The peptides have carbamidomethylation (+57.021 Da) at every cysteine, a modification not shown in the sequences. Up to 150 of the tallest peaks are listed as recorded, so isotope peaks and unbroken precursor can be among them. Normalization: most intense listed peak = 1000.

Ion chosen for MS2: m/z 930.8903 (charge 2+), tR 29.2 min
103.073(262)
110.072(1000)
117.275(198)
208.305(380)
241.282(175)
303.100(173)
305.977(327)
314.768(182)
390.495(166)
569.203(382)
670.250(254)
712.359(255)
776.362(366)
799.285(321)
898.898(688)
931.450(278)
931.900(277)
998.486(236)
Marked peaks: 776.362 -> y7+, 303.100 -> b2+ +[+42.0106]-ME, 569.203 -> b4+ +EH, 670.250 -> b5+ +T, 712.359 -> y7-CH4SO+, 998.486 -> y11-CH4SO+, 898.898 -> precursor-CH4SO++, 110.072 -> H immonium
Top candidate: [+42.0106]-MEEHTEAGSAPEM[+15.9949]GAQK (90%)
Explained intensity: 57%; Bonds covered: 4 of 16; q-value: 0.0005

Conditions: The analysed material came from Homo sapiens. Sample details: run type: fraction series; material: kidney cortex biopsy, pooled; fraction: gel slice 12. The proteins had been digested by trypsin. Which instrument? Q Exactive HF.